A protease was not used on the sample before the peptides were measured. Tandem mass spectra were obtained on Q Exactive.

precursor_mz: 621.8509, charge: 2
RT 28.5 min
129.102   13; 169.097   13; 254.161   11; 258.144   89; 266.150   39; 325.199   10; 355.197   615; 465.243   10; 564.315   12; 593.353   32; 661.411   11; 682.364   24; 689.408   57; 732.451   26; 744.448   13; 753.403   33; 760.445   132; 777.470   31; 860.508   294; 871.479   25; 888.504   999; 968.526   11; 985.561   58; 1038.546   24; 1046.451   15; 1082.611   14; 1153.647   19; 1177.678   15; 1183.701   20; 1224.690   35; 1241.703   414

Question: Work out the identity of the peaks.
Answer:
b2: 169.097
int. PR: 254.161
y3: 258.144
int. PAP: 266.150
b3: 325.199
y4: 355.197
int. PAPVAQ: 564.315
a7: 661.411
b7: 689.408
a8: 732.451
b8: 760.445
a9: 860.508
b9-NH3: 871.479
b9: 888.504
b10-NH3: 968.526
b10: 985.561
b11: 1082.611
b12: 1153.647

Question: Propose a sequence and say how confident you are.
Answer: {"APRPAPVAQPPAA": "very strong"}